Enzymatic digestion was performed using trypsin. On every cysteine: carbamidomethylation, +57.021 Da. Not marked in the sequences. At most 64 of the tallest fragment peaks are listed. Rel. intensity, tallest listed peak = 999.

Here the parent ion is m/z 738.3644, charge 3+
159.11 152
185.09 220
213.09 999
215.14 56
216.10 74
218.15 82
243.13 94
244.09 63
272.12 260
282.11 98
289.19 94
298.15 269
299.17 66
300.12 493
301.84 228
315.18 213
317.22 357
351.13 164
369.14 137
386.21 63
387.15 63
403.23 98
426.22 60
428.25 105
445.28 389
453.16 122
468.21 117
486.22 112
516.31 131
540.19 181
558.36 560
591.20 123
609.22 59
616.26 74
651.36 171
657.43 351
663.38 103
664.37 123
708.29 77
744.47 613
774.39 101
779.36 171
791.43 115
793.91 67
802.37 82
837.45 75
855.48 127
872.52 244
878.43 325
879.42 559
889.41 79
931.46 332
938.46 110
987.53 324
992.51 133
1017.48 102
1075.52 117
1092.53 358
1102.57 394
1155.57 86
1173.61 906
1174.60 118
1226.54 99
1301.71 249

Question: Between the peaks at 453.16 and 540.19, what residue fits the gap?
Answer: Spacing 87.03 -> serine (S), residue mass 87.03.

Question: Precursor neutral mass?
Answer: Take the m/z, subtract 1.00728, multiply what remains by 3, and you get 2212.071 Da.

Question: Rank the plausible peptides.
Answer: (pyro)-QEPDSSVWKADDQSVIQGLK [99%]

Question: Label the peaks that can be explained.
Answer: 317.22 is y3 | 445.28 is y4 | 558.36 is y5 | 657.43 is y6 | 744.47 is y7 | 872.52 is y8 | 987.53 is y9 | 1102.57 is y10 | 1173.61 is y11 | 1301.71 is y12 | 651.36 is y12++ | 837.45 is y15++ | 938.46 is y17++ | 453.16 is b4 | 540.19 is b5 | 1226.54 is b11 | 428.25 is y4-NH3 | 855.48 is y8-NH3 | 609.22 is b6-H2O | 708.29 is b7-H2O | 213.09 is a2 | 216.10 is internal-QS | 244.09 is internal-DQ | 282.11 is internal-PDS-H2O | 299.17 is internal-IQG | 300.12 is internal-PDS | 315.18 is internal-WK | 387.15 is internal-PDSS | 486.22 is internal-PDSSV
Probable second peptide in the scan: LGEHNIDVLEGNEQFINAAK, charge 3, m/z 737.71; its peaks: 218.15 is y2 | 289.19 is y3 | 403.23 is y4 | 516.31 is y5 | 663.38 is y6 | 779.36 is b7 | 878.43 is b8